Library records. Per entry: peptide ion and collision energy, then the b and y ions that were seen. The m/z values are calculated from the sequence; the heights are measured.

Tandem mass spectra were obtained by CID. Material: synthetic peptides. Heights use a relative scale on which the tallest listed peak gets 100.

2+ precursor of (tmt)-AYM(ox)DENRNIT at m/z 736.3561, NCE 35
563.263 20 b7^2
617.337 80 y5
620.285 40 b8^2
676.827 80 b9^2
726.333 60 b4
746.379 100 y6
855.376 40 b5

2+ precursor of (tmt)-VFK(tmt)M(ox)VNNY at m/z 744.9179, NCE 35
296.124 2 y2
329.239 19 b1
410.167 3 y3
476.307 10 b2
490.804 13 b4^2
507.268 1 y6^2
509.235 2 y4
540.338 26 b5^2
580.802 3 y7^2
597.359 33 b6^2
654.381 100 b7^2
656.271 8 y5
833.565 11 b3
980.600 4 b4
1013.529 9 y6
1079.669 7 b5
1160.597 22 y7
1193.712 1 b6

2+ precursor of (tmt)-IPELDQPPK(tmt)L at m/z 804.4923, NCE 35
343.254 57 b1
463.779 4 y6^2
489.360 5 y2
569.350 15 b3
586.413 35 y3
633.369 25 y9^2
682.434 16 b4
683.465 83 y4
738.945 43 b9^2
797.461 73 b5
811.524 23 y5
925.519 33 b6
926.551 26 y6
1022.572 7 b7
1039.635 12 y7
1119.625 1 b8
1168.677 1 y8
1265.730 100 y9

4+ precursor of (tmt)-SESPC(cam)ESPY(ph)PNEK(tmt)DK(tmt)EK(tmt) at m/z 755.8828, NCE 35
317.202 2 b1
376.276 15 y1
431.792 51 y3^2
446.245 26 b2
488.639 5 y6^3
489.305 11 y4^2
505.318 8 y2
533.277 26 b3
559.005 70 y8^3
630.330 5 b4
640.015 100 y9^3
667.934 6 y5^2
672.365 87 y10^3
701.376 68 y11^3
744.390 19 y12^3
789.477 5 y7^2
790.360 17 b5
797.734 7 y13^3
830.085 11 y14^3
838.003 32 y8^2
839.404 5 b15^3
859.095 8 y15^3
862.576 7 y3
882.419 9 b16^3
902.110 6 y16^3
919.403 41 b6
959.518 34 y9^2
977.603 4 y4
1006.435 60 b7
1008.044 43 y10^2
1022.460 6 b13^2
1051.561 6 y11^2
1079.974 29 b14^2
1103.488 2 b8
1116.082 1 y12^2
1196.097 1 y13^2
1244.624 2 y14^2
1258.603 1 b15^2
1346.517 4 b9
1352.661 2 y16^2

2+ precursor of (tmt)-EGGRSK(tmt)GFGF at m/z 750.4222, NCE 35
358.698 2 b5^2
359.213 18 b1
416.234 5 b2
473.256 5 b3
514.298 7 y7^2
537.327 10 b6^2
542.809 4 y8^2
565.838 11 b7^2
571.319 100 y9^2
629.357 18 b4
639.372 20 b8^2
667.883 31 b9^2
716.389 5 b5
784.456 18 y5
871.488 39 y6
1027.589 3 y7
1084.610 4 y8
1141.632 29 y9

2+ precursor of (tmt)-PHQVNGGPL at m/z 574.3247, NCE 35
229.155 65 y2
286.176 8 y3
343.198 7 y4
346.208 5 b4^2
403.230 14 b5^2
431.740 14 b6^2
457.241 16 y5
460.251 57 b7^2
464.282 21 b2
508.777 80 b8^2
556.309 23 y6
592.340 21 b3
684.367 7 y7
691.409 47 b4
805.452 35 b5
862.473 19 b6
919.495 100 b7

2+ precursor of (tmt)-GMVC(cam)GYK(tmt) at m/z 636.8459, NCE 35
287.192 23 b1
376.276 58 y1
378.699 3 y4^2
418.232 61 b2
428.233 1 y5^2
493.754 3 y6^2
517.301 55 b3
539.339 24 y2
596.361 71 y3
677.331 28 b4
734.353 18 b5
756.391 100 y4
855.460 61 y5
897.416 32 b6
986.500 19 y6

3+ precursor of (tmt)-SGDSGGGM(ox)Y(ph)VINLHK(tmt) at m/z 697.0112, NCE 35
257.171 6 y2^2
313.713 13 y3^2
317.202 4 b1
370.734 22 y4^2
374.224 4 b2
376.276 88 y1
427.276 12 y5^2
476.811 12 y6^2
489.251 33 b3
513.335 57 y2
576.283 22 b4
598.326 22 y7^2
626.419 23 y3
633.304 100 b5
671.843 58 y8^2
690.326 19 b6
728.865 12 y10^2
740.462 25 y4
747.347 12 b7
757.375 29 y11^2
800.891 43 y12^2
853.546 16 y5
857.379 13 b14^2
858.405 17 y13^2
886.916 7 y14^2
894.382 14 b8
952.614 4 y6
1137.412 10 b9
1236.481 57 b10
1349.565 7 b11
1399.701 1 y9
1463.608 1 b12

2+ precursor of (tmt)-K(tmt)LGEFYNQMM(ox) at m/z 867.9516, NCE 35
539.195 3 y4
587.428 10 b1
598.858 3 b6^2
655.879 17 b7^2
700.512 7 b2
702.259 10 y5
719.908 100 b8^2
785.429 69 b9^2
849.327 17 y6
886.576 14 b4
1033.645 10 b5
1196.708 14 b6
1310.751 10 b7
1438.809 7 b8

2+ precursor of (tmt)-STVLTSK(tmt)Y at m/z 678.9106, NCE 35
317.202 21 b1
418.250 34 b2
517.318 55 b3
539.339 20 y2
588.374 100 b7^2
626.371 44 y3
630.402 54 b4
727.419 72 y4
731.450 28 b5
818.482 9 b6
840.503 83 y5
939.571 33 y6
1040.619 34 y7